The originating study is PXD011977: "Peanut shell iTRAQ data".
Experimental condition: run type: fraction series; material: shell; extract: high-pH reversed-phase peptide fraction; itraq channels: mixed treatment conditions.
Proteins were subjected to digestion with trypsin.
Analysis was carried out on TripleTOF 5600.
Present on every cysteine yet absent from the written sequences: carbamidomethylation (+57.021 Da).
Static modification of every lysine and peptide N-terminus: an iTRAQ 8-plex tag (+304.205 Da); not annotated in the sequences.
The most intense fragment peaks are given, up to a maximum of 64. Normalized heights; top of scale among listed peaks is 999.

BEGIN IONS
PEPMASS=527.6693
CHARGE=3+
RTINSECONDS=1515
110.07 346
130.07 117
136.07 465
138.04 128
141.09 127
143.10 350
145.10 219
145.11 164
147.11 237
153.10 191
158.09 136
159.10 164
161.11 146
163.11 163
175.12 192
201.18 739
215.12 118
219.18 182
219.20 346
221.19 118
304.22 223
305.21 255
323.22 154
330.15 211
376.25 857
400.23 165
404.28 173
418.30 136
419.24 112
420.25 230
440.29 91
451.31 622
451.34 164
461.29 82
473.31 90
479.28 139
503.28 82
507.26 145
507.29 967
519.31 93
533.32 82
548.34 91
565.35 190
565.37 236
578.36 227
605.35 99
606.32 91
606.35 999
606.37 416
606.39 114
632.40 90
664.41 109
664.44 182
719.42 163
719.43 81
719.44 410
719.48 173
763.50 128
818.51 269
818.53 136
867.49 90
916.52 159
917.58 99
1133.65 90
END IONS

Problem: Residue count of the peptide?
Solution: Its length is 9 residues.

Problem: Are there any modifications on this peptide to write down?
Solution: No modifications to list.

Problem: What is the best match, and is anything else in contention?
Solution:
1. AMVIVVVNK (very high, 99%)

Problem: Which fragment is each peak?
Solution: 305.21 -> tag ion; 376.25 -> b1+; 451.31 -> y1+; 507.29 -> b2+; 548.34 -> y2-NH3+; 578.36 -> a3+; 606.35 -> b3+; 719.44 -> b4+; 763.50 -> y4+; 818.51 -> b5+; 917.58 -> b6+

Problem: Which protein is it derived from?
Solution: Allergen Ara h 1, clone P17 (P43237), residues 444 to 452 (not unique: other genes encoding it, 6).

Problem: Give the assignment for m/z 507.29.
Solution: The peak at m/z 507.29 comes from b2+, that is, the first 2 residues (AM), charge 1+.

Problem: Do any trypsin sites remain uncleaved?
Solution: Missed sites: 0.

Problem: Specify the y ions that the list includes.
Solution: y1 and y4.